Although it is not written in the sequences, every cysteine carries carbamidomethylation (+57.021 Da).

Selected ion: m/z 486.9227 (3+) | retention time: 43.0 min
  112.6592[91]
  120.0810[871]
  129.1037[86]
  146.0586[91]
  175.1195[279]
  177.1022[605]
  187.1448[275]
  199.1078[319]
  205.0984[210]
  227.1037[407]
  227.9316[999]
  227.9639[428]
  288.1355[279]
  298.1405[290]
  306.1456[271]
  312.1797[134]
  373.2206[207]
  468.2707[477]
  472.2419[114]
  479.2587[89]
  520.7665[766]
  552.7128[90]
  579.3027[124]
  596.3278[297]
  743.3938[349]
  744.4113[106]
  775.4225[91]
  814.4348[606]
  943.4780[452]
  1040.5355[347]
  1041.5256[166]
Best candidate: GFTIPEAFQGVHR (near certain)
Mods: none
Formula: C67H99N19O18
Calculated monoisotopic mass: 1457.7415 Da
Cleavages seen: 10 of 12
Precursor neutral mass: 1457.746 Da
Order taken from the database: G1-F2, G10-V11
Fragment annotation: 120.0810 -> Imm-F | 175.1195 -> y1 | 177.1022 -> a2 | 199.1078 -> int PE-28 | 205.0984 -> b2 | 227.1037 -> int PE | 288.1355 -> b3-18 | 298.1405 -> int PEA | 306.1456 -> b3 | 312.1797 -> y2 | 468.2707 -> y4 | 472.2419 -> y8^2 | 520.7665 -> y9^2 | 579.3027 -> y5-17 | 596.3278 -> y5 | 743.3938 -> y6 | 814.4348 -> y7 | 943.4780 -> y8 | 1040.5355 -> y9

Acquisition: Organisms in this study: Mus musculus and Heterocephalus glaber. The sample: extract: in-gel tryptic digest. The protease used was trypsin. MS/MS on Orbitrap Exploris 480, fragmentation by HCD.